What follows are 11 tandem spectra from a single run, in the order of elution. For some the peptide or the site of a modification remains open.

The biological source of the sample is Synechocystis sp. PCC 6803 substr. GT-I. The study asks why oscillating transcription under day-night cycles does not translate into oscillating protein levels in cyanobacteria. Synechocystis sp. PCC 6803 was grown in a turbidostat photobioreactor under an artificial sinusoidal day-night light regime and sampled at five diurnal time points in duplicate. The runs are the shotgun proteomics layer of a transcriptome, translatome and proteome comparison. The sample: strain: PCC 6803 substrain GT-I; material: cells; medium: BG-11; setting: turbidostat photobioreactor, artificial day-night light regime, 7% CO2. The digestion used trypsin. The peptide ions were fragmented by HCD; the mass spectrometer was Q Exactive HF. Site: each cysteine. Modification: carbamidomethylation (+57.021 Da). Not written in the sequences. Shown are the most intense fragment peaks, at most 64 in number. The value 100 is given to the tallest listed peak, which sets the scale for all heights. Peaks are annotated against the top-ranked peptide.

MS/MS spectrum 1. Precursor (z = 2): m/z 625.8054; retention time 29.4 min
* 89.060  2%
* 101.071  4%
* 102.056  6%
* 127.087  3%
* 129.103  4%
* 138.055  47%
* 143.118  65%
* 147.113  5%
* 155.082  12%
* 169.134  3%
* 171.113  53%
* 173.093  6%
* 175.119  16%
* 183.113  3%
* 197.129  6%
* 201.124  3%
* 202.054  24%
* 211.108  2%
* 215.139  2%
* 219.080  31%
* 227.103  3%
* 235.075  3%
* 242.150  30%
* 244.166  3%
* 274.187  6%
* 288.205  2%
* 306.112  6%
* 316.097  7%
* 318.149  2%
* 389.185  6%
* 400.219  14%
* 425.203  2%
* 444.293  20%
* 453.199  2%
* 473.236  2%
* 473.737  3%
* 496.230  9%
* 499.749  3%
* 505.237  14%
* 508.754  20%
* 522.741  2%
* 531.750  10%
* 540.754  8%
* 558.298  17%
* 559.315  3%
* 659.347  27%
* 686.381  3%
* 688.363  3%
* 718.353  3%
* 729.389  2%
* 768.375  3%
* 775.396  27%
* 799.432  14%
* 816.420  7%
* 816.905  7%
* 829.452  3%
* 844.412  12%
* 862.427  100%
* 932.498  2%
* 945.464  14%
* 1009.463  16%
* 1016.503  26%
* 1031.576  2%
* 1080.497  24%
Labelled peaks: 143.118 a2+, 171.113 b2+, 175.119 y1+, 219.080 int(AM(ox)), 235.075 int(M(ox)S), 242.150 b3+, 274.187 y2+, 306.112 int(AM(ox)S), 318.149 int(VAM(ox)), 389.185 b4+, 444.293 y4+, 473.236 y9-CH4SO++, 496.230 y9-H2O++, 505.237 y9++, 508.754 y10-CH4SO++, 531.750 y10-H2O++, 540.754 y10++, 559.315 y5+, 688.363 y6+, 775.396 y7+, 844.412 y8-H2O+, 862.427 y8+, 945.464 y9-CH4SO+, 1009.463 y9+, 1016.503 y10-CH4SO+, 1080.497 y10+
Peptide call: AVAM(ox)SST(fo)DGLVR
Certainty: very likely, 85%
Close rivals: AVAM(ox)SS(fo)TDGLVR - long shot, 5%
The peaks do not settle the modification site.

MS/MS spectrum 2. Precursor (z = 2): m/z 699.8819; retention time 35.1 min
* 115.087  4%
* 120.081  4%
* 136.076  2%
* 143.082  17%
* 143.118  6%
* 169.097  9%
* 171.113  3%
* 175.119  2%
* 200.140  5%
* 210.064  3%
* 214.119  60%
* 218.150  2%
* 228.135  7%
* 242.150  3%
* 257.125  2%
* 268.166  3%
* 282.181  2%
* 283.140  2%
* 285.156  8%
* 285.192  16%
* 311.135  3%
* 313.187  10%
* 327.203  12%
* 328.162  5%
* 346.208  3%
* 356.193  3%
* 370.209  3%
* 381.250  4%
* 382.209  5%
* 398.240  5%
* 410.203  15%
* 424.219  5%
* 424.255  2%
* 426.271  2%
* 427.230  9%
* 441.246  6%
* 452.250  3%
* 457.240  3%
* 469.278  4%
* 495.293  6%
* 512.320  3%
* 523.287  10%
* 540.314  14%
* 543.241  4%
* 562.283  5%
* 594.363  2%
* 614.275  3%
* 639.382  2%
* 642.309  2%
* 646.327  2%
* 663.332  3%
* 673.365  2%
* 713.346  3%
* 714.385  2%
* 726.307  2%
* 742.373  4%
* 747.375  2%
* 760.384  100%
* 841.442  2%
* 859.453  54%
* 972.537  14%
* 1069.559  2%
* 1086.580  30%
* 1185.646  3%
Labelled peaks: 115.087 a2+, 143.082 b2+, 143.118 int(AV-CO), 171.113 int(AV), 200.140 y2-H2O+, 214.119 b3+, 218.150 y2+, 228.135 int(NI), 242.150 int(AAV), 285.156 int(AVN), 285.192 a4+, 313.187 b4+, 327.203 int(VNI), 346.208 y4+, 356.193 int(AAVN), 398.240 int(AVNI), 410.203 b5-NH3+, 424.255 int(NIVP), 426.271 int(VNIV), 427.230 b5+, 457.240 y5-H2O+, 512.320 a6+, 523.287 b6-NH3+, 540.314 b6+, 543.241 int(PTST(fo)GA), 562.283 y6+, 639.382 b7+, 663.332 y7+, 742.373 y8-H2O+, 760.384 y8+, 841.442 y9-H2O+, 859.453 y9+, 972.537 y10+, 1069.559 y11-NH3+, 1086.580 y11+, 1185.646 y12+
Peptide call: AAAVNIVPTST(fo)GAAK
Certainty: likely, 65%
Close rivals: AAAVNIVPTS(fo)TGAAK - long shot, 25%
The peaks do not settle the modification site.

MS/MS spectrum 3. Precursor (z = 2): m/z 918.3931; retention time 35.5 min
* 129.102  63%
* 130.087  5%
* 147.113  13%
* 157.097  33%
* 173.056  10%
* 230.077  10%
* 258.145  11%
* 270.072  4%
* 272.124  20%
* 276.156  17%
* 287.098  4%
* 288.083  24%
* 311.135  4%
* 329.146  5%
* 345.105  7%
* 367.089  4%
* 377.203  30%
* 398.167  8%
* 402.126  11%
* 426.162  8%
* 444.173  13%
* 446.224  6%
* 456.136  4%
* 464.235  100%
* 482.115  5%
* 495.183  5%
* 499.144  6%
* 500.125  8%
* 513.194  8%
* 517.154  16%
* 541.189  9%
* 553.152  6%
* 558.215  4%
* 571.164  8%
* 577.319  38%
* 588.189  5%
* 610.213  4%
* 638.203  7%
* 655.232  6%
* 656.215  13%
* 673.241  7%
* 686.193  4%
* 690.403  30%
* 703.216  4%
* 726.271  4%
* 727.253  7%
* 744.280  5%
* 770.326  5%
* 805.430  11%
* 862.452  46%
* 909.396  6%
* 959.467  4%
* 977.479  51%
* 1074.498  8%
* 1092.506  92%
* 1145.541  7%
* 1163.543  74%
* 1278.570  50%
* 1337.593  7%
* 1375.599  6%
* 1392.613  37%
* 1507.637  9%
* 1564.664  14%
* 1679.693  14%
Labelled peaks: 129.102 a2+, 130.087 y1-NH3+, 147.113 y1+, 157.097 b2+, 173.056 int(DG), 230.077 int(DN), 258.145 y2-H2O+, 272.124 b3+, 276.156 y2+, 287.098 int(GDN), 288.083 int(DGD), 311.135 b4-H2O+, 329.146 b4+, 345.105 int(DND), 377.203 y3+, 402.126 int(DGDN), 426.162 b5-H2O+, 444.173 b5+, 446.224 y4-H2O+, 464.235 y4+, 541.189 b6-NH3+, 558.215 b6+, 577.319 y5+, 655.232 b7-H2O+, 656.215 b7-NH3+, 673.241 b7+, 690.403 y6+, 726.271 b8-H2O+, 727.253 b8-NH3+, 744.280 b8+, 805.430 y7+, 862.452 y8+, 909.396 precursor-H2O++, 959.467 y9-H2O+, 977.479 y9+, 1074.498 y10-H2O+, 1092.506 y10+, 1145.541 y11-H2O+, 1163.543 y11+, 1278.570 y12+, 1375.599 y13-NH3+, 1392.613 y13+, 1507.637 y14+, 1564.664 y15+, 1679.693 y16+
Peptide call: GVDGDNDADDGDLLSTEK
Certainty: near certain, 99%

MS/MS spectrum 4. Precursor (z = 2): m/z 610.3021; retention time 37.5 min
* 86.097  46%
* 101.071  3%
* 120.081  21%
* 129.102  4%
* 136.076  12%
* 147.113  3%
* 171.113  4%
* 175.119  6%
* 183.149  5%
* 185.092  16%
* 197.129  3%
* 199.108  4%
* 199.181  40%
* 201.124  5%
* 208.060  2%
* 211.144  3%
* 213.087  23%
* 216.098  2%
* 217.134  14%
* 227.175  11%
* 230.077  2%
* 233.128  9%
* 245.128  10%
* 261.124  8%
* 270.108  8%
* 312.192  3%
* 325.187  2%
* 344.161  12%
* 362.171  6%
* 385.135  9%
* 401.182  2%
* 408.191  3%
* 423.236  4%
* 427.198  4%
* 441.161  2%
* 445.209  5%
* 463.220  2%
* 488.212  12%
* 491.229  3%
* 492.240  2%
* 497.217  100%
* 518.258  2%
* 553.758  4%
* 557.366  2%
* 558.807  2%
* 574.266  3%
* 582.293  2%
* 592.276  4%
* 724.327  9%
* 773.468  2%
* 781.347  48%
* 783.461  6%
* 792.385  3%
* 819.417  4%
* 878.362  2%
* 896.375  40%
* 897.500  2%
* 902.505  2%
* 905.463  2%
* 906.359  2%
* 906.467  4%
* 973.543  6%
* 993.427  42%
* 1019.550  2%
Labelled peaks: 86.097 L/I immonium, 120.081 F immonium, 175.119 y1+, 183.149 int(LP-CO), 185.092 int(PD-CO), 199.181 a2+, 211.144 int(LP), 213.087 int(PD), 227.175 b2+, 230.077 int(GN(deam)G), 270.108 int(PDG), 385.135 int(PDGN(deam)), 423.236 y3+, 488.212 y9-H2O++, 497.217 y9++, 553.758 y10++, 592.276 y5-NH3+, 724.327 y6+, 781.347 y7+, 878.362 y8-H2O+, 896.375 y8+, 993.427 y9+
Peptide call: LLPDGN(deam)GEFTR
Certainty: very likely, 95%

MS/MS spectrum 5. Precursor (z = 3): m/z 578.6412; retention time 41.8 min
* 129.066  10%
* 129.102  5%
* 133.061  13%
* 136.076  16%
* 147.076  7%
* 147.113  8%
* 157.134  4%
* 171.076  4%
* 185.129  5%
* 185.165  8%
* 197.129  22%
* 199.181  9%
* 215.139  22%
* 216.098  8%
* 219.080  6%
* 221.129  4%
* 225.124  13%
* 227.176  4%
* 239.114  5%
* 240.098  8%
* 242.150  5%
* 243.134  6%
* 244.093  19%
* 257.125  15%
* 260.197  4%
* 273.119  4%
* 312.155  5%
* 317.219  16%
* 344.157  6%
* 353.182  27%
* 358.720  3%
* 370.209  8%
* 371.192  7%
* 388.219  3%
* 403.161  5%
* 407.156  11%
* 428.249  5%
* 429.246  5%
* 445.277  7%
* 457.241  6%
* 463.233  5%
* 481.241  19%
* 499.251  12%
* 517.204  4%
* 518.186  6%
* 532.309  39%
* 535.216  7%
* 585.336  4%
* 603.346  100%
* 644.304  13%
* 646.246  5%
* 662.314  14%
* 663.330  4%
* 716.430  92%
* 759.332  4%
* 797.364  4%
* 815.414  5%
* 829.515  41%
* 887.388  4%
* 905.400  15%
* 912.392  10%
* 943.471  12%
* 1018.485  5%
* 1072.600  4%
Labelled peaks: 129.102 y1-H2O+, 136.076 Y immonium, 147.113 y1+, 157.134 int(LA-CO), 185.129 int(LA), 199.181 int(IL-CO), 215.139 a2+, 216.098 int(SQ), 225.124 b2-H2O+, 227.176 int(IL), 242.150 int(IQ), 243.134 b2+, 244.093 int(N(deam)Q), 257.125 int(QQ), 260.197 y2+, 273.119 int(SQG), 317.219 y3+, 344.157 int(ASQG), 353.182 b3-H2O+, 358.720 y7++, 370.209 int(IQQ), 371.192 b3+, 407.156 int(QYN(deam)), 428.249 y4-NH3+, 445.277 y4+, 481.241 b4-H2O+, 499.251 b4+, 532.309 y5+, 535.216 int(QQYN(deam)), 585.336 y6-H2O+, 603.346 y6+, 644.304 b5-H2O+, 662.314 b5+, 716.430 y7+, 759.332 b6-H2O+, 829.515 y8+, 887.388 b7-H2O+, 905.400 b7+, 1018.485 b8+, 1072.600 y10+
Peptide call: EIQQYN(deam)QILASQGLK
Certainty: very likely, 95%
Close rivals: EIQQYNQ(deam)ILASQGLK - long shot, 5%
The peaks do not settle the modification site.

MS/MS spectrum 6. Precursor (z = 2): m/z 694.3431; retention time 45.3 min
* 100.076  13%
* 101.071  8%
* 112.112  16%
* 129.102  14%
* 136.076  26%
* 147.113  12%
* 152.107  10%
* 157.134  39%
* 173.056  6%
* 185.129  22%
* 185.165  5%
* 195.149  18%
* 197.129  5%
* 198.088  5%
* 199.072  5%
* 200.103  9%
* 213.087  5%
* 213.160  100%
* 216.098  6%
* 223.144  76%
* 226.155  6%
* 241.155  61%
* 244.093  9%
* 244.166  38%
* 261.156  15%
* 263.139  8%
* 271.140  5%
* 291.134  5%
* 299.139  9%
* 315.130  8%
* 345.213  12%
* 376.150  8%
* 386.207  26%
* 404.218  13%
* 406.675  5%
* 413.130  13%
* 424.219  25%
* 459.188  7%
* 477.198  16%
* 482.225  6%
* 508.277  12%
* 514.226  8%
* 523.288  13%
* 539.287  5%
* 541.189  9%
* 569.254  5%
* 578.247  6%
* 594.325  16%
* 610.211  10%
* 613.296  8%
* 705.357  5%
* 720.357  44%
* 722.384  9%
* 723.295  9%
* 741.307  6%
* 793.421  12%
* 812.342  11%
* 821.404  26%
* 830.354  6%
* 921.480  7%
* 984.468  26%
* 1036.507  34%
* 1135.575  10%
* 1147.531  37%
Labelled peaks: 112.112 a1+, 129.102 y1-H2O+, 136.076 Y immonium, 147.113 y1+, 213.087 int(PD), 213.160 a2+, 223.144 b2-H2O+, 226.155 y2-H2O+, 241.155 b2+, 244.166 y2+, 345.213 y3+, 376.150 int(PDY), 386.207 b3-H2O+, 404.218 b3+, 477.198 int(YTPD), 508.277 y4+, 720.357 y6+, 821.404 y7+, 984.468 y8+, 1147.531 y9+
Peptide call: (+26)-LTYYTPDYTPK
Certainty: very likely, 85%
Close rivals: something else - long shot, 15%

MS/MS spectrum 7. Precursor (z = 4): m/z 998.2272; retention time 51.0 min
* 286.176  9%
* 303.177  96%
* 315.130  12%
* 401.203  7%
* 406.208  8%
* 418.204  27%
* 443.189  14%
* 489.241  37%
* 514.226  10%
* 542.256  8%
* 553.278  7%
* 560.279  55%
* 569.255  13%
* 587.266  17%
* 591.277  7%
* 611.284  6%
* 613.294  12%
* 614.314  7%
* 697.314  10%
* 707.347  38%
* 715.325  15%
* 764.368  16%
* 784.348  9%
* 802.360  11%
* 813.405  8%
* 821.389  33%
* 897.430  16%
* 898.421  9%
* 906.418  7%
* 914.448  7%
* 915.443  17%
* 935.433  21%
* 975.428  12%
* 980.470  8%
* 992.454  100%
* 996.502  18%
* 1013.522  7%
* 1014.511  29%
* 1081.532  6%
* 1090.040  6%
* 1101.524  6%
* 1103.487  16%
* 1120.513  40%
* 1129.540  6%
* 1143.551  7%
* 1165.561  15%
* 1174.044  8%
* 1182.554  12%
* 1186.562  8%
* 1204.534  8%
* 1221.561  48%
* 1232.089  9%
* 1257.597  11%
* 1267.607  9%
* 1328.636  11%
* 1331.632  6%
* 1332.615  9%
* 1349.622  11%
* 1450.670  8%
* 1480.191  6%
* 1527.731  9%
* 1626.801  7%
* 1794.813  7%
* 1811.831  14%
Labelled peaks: 286.176 b3+, 303.177 y2+, 315.130 int(N(deam)AQ), 401.203 b4+, 406.208 int(YNK), 418.204 y3+, 489.241 y4+, 553.278 int(YNKF), 560.279 y5+, 569.255 b6-H2O+, 587.266 b6+, 591.277 int(PYTTQ), 611.284 y11++, 697.314 b7-H2O+, 707.347 y6+, 715.325 b7+, 784.348 b8-H2O+, 802.360 b8+, 821.389 y7+, 897.430 b9-H2O+, 898.421 b9-NH3+, 906.418 y16++, 915.443 b9+, 935.433 y8+, 975.428 y9-NH3+, 980.470 y36++++, 992.454 y9+, 996.502 b10-H2O+, 1014.511 b10+, 1081.532 b21-NH3++, 1090.040 b21++, 1103.487 y10-NH3+, 1120.513 y10+, 1129.540 b11+, 1174.044 y20-NH3++, 1182.554 y20++, 1186.562 b12+, 1204.534 y11-NH3+, 1221.561 y11+, 1232.089 y21++, 1257.597 b13+, 1267.607 y22++, 1328.636 b14+, 1331.632 y23++, 1349.622 y12+, 1450.670 y13+, 1480.191 y27-NH3++, 1527.731 b16+, 1626.801 b17+, 1794.813 y16-NH3+, 1811.831 y16+
Peptide call: ALTDN(deam)AQSLVN(deam)GAAQAVYNKFPYTTQTQGNNFAADQR
Certainty: very likely, 95%

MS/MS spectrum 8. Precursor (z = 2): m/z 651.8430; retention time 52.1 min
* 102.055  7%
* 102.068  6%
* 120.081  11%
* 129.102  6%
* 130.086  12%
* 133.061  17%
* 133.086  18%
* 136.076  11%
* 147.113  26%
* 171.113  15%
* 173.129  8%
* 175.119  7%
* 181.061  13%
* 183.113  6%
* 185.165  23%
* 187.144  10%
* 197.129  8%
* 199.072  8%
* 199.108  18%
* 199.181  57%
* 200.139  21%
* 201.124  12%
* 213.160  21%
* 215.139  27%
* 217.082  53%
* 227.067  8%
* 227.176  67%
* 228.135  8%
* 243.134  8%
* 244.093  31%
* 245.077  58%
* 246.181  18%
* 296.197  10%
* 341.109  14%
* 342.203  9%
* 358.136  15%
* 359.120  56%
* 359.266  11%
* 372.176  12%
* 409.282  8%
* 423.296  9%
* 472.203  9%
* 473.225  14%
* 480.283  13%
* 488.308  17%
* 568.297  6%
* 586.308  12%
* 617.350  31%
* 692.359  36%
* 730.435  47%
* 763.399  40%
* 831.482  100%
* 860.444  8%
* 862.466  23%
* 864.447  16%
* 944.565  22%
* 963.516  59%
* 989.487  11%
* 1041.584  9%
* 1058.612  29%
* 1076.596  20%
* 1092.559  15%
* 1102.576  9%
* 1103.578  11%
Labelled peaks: 102.055 E immonium, 129.102 y1-H2O+, 130.086 y1-NH3+, 147.113 y1+, 217.082 a2+, 227.067 b2-H2O+, 245.077 b2+, 246.181 y2+, 341.109 b3-H2O+, 342.203 int(ELV), 359.120 b3+, 359.266 y3+, 372.176 int(IEE), 472.203 b4+, 473.225 int(TIEE), 488.308 y4+, 617.350 y5+, 730.435 y6+, 831.482 y7+, 944.565 y8+, 1041.584 y9-NH3+, 1058.612 y9+
Peptide call: DQ(deam)NLTIEELVK
Certainty: very likely, 85%
Close rivals: DQN(deam)LTIEELVK - long shot, 10%
The peaks do not settle the modification site.

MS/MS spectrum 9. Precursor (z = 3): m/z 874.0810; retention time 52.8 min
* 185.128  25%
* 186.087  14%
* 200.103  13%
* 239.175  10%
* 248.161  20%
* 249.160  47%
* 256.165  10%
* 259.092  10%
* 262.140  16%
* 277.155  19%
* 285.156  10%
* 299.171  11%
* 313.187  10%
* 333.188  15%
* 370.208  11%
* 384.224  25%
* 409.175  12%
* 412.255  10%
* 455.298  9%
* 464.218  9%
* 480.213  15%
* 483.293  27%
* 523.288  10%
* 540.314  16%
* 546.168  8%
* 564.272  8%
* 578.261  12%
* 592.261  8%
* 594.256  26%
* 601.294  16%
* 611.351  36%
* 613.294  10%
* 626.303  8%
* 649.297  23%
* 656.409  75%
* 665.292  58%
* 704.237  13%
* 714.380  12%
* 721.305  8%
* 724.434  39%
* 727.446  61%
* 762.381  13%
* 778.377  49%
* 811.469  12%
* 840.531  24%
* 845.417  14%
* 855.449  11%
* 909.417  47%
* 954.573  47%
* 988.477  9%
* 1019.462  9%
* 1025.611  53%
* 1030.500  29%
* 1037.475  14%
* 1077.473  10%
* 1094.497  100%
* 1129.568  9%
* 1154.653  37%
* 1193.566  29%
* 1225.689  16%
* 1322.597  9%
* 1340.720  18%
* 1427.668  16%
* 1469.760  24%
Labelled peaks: 185.128 b2+, 186.087 int(GQ), 200.103 int(AQ), 256.165 b3+, 259.092 int(EE), 262.140 y2+, 285.156 int(QVG), 299.171 int(AQV), 313.187 int(IAQ), 370.208 int(IANA), 384.224 b4+, 409.175 y3+, 412.255 int(IAQV), 455.298 a5+, 480.213 y4+, 483.293 b5+, 523.288 b6-NH3+, 540.314 b6+, 594.256 y5+, 601.294 y6-CH4SO+, 611.351 b7+, 665.292 y6+, 714.380 y7-CH4SO+, 724.434 b8+, 778.377 y7+, 811.469 b9+, 845.417 y8-CH4SO+, 909.417 y8+, 1019.462 y9-H2O+, 1030.500 y10-CH4SO+, 1037.475 y9+, 1077.473 y10-NH3+, 1094.497 y10+, 1129.568 y11-CH4SO+, 1193.566 y11+, 1322.597 y12+, 1427.668 b15+
Peptide call: AIAQVGAISAGN(deam)DEEVGQMIANAM(ox)DK
Certainty: very likely, 90%

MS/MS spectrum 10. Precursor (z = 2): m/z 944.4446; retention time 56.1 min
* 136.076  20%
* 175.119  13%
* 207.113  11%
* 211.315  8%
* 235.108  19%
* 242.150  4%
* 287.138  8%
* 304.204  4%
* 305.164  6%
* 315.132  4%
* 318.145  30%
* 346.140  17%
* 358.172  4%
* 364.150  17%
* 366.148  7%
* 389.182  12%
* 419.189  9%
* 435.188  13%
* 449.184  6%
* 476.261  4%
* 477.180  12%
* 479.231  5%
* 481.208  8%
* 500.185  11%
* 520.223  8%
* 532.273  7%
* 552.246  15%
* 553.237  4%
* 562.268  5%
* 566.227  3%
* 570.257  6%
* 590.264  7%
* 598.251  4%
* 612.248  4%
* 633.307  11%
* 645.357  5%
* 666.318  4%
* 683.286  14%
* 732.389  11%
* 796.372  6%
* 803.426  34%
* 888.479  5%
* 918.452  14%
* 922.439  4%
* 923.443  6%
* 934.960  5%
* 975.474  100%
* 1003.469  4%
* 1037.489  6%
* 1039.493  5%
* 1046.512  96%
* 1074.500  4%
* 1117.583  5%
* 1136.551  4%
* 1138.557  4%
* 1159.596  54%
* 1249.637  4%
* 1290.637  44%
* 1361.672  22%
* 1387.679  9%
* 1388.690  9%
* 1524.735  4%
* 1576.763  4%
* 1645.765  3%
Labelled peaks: 136.076 Y immonium, 175.119 y1+, 207.113 a2+, 235.108 b2+, 242.150 int(LAG), 287.138 y2-NH3+, 315.132 int(AGDA), 346.140 b3-H2O+, 364.150 b3+, 366.148 int(YAM), 419.189 y3+, 435.188 int(AT(fo)YA), 479.231 y9-H2O++, 532.273 y4+, 570.257 a5+, 598.251 b5+, 645.357 y5+, 732.389 y6+, 803.426 y7+, 918.452 y8+, 975.474 y9+, 1046.512 y10+, 1159.596 y11+, 1290.637 y12+, 1361.672 y13+, 1524.735 y14+
Peptide call: YAT(fo)YAMLAGDASILDER
Certainty: very likely, 85%
Close rivals: something else - long shot, 15%

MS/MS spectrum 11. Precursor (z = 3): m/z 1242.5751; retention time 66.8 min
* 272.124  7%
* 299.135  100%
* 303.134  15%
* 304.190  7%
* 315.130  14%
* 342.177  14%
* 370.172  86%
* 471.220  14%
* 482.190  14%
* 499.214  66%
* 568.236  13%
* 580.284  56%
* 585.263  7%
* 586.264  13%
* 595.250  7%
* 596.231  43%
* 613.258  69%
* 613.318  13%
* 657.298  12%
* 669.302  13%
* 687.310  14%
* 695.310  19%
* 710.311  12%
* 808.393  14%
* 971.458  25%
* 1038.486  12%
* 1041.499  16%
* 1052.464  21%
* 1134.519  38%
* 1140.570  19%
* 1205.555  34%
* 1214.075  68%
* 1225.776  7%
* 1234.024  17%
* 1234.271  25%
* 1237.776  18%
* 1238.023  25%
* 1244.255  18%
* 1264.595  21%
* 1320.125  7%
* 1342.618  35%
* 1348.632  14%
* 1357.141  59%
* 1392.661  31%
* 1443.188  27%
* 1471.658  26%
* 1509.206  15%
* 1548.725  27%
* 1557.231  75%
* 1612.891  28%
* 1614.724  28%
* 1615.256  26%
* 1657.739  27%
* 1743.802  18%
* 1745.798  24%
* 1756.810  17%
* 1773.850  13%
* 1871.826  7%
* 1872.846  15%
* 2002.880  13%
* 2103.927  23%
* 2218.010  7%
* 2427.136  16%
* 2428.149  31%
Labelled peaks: 299.135 b3+, 315.130 int(NAE), 342.177 a4+, 370.172 b4+, 471.220 a5+, 482.190 b5-NH3+, 499.214 b5+, 580.284 y4+, 585.263 a6+, 586.264 int(PMTAGQ), 595.250 b6-H2O+, 596.231 b6-NH3+, 613.258 b6+, 695.310 y5+, 710.311 b7+, 808.393 y6+, 971.458 y7+, 1052.464 y16++, 1134.519 y8+, 1205.555 y9+, 1214.075 y19++, 1264.595 y20++, 1320.125 y21-NH3++, 1342.618 y10+, 1348.632 y22-NH3++, 1357.141 y22++, 1392.661 y23++, 1443.188 y24++, 1471.658 y11+, 1548.725 y26-NH3++, 1557.231 y26++, 1657.739 y12+, 1756.810 y13+, 1871.826 y14+, 1872.846 y14+ 13C, 2002.880 y15+, 2103.927 y16+, 2427.136 y19+, 2428.149 y19+ 13C
Peptide call: (+26)-TGNAENPMTAGQTPLLTMDVWEHAYYLDYQNR
Certainty: very likely, 90%